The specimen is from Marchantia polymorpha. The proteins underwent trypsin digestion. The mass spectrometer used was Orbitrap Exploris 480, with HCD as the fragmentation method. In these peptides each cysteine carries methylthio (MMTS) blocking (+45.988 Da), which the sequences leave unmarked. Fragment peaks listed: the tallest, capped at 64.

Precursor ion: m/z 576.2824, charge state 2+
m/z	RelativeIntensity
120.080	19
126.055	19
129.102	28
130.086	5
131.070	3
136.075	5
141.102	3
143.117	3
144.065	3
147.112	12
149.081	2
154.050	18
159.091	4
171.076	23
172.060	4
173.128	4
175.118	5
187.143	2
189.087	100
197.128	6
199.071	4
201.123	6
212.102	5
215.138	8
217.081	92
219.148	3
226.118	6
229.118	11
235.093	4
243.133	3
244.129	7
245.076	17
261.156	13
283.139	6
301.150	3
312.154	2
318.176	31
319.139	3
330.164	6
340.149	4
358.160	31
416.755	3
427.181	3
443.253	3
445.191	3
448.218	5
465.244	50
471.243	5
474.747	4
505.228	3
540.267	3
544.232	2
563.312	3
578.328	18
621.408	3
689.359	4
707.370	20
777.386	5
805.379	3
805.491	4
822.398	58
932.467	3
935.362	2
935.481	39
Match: SEIDEIFGNK
Probability correct: 99%
Modified residues: none; Molecular formula: C50H78N12O19; Precursor error: -0.3 ppm; Matched intensity: 79%; Bonds covered: 8 of 9; Source protein: Uncharacterized protein (AXG93_3817s1060, A0A176W0E5); Residues: 60-69; Protein's organism: Marchantia polymorpha
Labelled peaks:
- y1 +K, 147.112
- y2 +N, 261.156
- y3 +G, 318.176
- y4 +F, 465.244
- y5 +I, 578.328
- y6 +E, 707.370
- y7 +D, 822.398
- y8 +I, 935.481
- b2 +SE, 217.081
- b3 +I, 330.164
- b4 +D, 445.191
- y1-H2O, 129.102
- y1-NH3, 130.086
- y2-NH3, 244.129
- y3-NH3, 301.150
- y4-NH3, 448.218
- y6-H2O, 689.359
- b2-H2O, 199.071
- b3-H2O, 312.154
- b4-H2O, 427.181
- a2, 189.087
- ID-CO internal, 201.123
- EI-CO internal, 215.138
- ID internal, 229.118
- EI internal, 243.133
- DE internal, 245.076
- FGN internal, 319.139
- EID-H2O internal, 340.149
- EID internal, 358.160
- IDEI internal, 471.243
- DEIF internal, 505.228
- Imm-F, 120.080